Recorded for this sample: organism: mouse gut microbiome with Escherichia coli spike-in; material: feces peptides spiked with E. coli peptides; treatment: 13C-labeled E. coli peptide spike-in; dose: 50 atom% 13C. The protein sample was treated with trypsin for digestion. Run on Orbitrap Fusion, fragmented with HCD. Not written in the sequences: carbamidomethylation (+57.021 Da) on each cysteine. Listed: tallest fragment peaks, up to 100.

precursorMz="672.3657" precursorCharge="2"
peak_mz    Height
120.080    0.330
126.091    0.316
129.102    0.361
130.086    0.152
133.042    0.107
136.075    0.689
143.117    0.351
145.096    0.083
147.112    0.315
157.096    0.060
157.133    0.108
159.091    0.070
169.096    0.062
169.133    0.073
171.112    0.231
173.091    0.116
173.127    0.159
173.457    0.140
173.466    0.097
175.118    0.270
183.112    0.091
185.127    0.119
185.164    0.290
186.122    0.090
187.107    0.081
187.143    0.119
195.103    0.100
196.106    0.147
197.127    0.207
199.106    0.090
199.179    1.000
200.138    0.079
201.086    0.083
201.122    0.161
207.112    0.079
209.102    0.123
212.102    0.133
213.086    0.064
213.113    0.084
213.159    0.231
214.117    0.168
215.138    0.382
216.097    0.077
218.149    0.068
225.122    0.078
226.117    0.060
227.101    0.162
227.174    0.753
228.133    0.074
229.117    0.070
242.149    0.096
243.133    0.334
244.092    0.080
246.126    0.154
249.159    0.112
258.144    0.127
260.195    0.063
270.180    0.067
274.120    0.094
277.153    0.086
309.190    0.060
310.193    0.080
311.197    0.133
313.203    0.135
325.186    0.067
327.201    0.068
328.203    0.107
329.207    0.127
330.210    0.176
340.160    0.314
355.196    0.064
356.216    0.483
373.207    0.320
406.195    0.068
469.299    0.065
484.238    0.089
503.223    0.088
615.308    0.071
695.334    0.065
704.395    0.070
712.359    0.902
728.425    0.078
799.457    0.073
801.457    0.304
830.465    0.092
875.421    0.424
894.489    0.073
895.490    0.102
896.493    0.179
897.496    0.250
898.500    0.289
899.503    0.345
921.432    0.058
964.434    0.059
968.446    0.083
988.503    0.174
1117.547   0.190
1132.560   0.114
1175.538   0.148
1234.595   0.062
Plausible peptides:
1. LLELYPNQPEK: high, 99%
Modifications: none; Cleavages seen: 7 of 10
Explained peaks: 199.179 -> a2+, 712.359 -> y6+, 227.174 -> b2+, 136.075 -> Imm-Y, 356.216 -> b3+, 875.421 -> y7+, 129.102 -> y1-H2O+, 373.207 -> y3+, 147.112 -> y1+, 340.160 -> internal PNQ, 1117.547 -> y9+, 988.503 -> y8+, 130.086 -> y1-NH3+, 258.144 -> y2-H2O+, 484.238 -> y4-NH3+, 503.223 -> internal YPNQ, 615.308 -> y5+, 406.195 -> internal ELY, 695.334 -> y6-NH3+, 469.299 -> b4+, 355.196 -> y3-H2O+